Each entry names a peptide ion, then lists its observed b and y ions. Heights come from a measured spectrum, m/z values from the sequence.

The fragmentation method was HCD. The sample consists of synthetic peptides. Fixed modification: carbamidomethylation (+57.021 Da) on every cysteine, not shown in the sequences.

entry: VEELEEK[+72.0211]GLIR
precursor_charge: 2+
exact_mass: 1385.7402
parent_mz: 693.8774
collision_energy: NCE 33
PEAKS
[175.119, 10] (y1)
[229.118, 85] (b2)
[288.203, 1] (y2)
[358.161, 100] (b3)
[458.309, 3] (y4)
[658.425, 3] (y5)
[787.467, 4] (y6)
[916.510, 5] (y7)
[1029.594, 3] (y8)
[1158.636, 5] (y9)

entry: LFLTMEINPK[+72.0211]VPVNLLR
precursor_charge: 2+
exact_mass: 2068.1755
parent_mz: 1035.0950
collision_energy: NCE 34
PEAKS
[175.119, 41] (y1)
[261.160, 27] (b2)
[288.203, 13] (y2)
[374.244, 10] (b3)
[475.292, 8] (b4)
[554.348, 5] (y9 2+)
[711.451, 70] (y6)
[735.375, 7] (b6)
[810.520, 8] (y7)
[962.502, 6] (b8)
[1107.688, 100] (y9)
[1221.731, 61] (y10)
[1334.815, 26] (y11)
[1463.858, 18] (y12)
[1594.899, 16] (y13)
[1695.946, 9] (y14)

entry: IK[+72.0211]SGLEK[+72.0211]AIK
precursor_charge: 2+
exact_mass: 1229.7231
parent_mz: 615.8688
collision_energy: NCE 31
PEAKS
[147.113, 22] (y1)
[260.197, 7] (y2)
[314.207, 39] (b2)
[331.234, 7] (y3)
[401.239, 13] (b3)
[450.755, 1] (b7 2+)
[458.261, 4] (b4)
[486.274, 6] (b8 2+)
[531.350, 14] (y4)
[559.327, 17] (y9 2+)
[660.393, 9] (y5)
[700.388, 1] (b6)
[773.477, 6] (y6)
[830.498, 19] (y7)
[917.530, 100] (y8)
[971.541, 3] (b8)
[1117.646, 16] (y9)

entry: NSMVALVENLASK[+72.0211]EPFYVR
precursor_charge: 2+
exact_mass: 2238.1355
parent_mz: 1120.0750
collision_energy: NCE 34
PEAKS
[175.119, 24] (y1)
[202.082, 16] (b2)
[274.187, 11] (y2)
[333.123, 57] (b3)
[432.191, 22] (b4)
[437.251, 12] (y3)
[503.228, 25] (b5)
[584.319, 4] (y4)
[616.312, 18] (b6)
[681.372, 100] (y5)
[698.367, 6] (y11 2+)
[715.371, 7] (b13 2+)
[715.381, 7] (b7)
[810.414, 33] (y6)
[812.422, 1] (y13 2+)
[844.423, 4] (b8)
[958.466, 1] (b9)
[1010.531, 19] (y7)
[1071.550, 7] (b10)
[1097.563, 53] (y8)
[1168.600, 64] (y9)
[1281.684, 20] (y10)
[1395.727, 40] (y11)
[1524.769, 75] (y12)
[1623.838, 56] (y13)
[1736.922, 24] (y14)
[1807.959, 26] (y15)
[1907.027, 3] (y16)